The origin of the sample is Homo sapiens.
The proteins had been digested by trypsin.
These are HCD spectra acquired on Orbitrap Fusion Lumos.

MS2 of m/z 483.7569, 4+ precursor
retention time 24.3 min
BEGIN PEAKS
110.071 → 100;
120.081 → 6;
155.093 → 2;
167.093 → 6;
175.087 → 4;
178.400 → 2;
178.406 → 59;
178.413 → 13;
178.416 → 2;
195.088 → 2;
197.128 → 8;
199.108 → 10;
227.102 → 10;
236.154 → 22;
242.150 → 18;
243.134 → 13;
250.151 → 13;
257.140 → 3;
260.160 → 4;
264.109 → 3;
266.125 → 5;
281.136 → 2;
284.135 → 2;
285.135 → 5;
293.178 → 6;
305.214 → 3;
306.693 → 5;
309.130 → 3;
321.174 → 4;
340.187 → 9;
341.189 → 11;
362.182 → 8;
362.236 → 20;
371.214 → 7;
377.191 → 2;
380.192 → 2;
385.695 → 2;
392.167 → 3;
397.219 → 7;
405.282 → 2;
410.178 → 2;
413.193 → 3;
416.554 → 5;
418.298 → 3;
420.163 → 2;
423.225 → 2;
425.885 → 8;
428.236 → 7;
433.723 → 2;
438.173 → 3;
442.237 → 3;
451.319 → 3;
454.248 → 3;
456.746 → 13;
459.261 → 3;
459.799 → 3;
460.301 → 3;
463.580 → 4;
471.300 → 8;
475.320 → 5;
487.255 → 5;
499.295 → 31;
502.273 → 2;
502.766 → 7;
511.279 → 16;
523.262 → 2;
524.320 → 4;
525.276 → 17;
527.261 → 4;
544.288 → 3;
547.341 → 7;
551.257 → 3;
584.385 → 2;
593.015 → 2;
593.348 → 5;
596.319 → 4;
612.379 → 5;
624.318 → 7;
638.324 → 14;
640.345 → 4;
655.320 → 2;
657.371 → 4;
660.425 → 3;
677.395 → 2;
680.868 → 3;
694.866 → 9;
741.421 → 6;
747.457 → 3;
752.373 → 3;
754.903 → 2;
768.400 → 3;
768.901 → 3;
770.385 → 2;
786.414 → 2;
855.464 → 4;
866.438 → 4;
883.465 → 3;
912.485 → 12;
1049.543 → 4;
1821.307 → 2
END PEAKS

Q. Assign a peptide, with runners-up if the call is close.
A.
1. (tmtpro)-GHLENGHPELFHQL (99%)

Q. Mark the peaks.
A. 110.071: immonium H, 120.081: immonium F, 167.093: internal-GH-CO, 195.088: internal-GH, 199.108: internal-PE-CO, 227.102: internal-PE, 242.150: y2-H2O, 243.134: y2-NH3, 250.151: b2²⁺, 257.140: internal-FH-CO, 260.160: y2, 266.125: internal-HQ, 285.135: internal-FH, 305.214: tag ion, 306.693: b3²⁺, 309.130: internal-NGH, 340.187: internal-PEL, 362.236: b1, 371.214: b4²⁺, 380.192: y3-NH3, 397.219: y3, 413.193: internal-FHQ, 425.885: b9³⁺, 428.236: b5²⁺, 433.723: y7-NH3²⁺, 438.173: internal-ENGH, 442.237: y7²⁺, 456.746: b6²⁺, 463.580: b10³⁺, 471.300: a2, 487.255: internal-PELF, 499.295: b2, 525.276: b7²⁺, 527.261: y4-NH3, 544.288: y4, 584.385: a3, 612.379: b3, 624.318: internal-PELFH, 638.324: b9²⁺, 640.345: y5-NH3, 657.371: y5, 694.866: b10²⁺, 741.421: b4, 752.373: internal-PELFHQ, 768.400: b11²⁺, 768.901: b11²⁺ iso1, 786.414: y6, 855.464: b5, 866.438: y7-NH3, 883.465: y7, 912.485: b6, 1049.543: b7

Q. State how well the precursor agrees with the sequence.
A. The calculated m/z comes out at 483.7566, for an error of +0.5 ppm.

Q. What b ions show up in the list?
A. b1, b2, b3, b4, b5, b6, b7, b9, b10 and b11.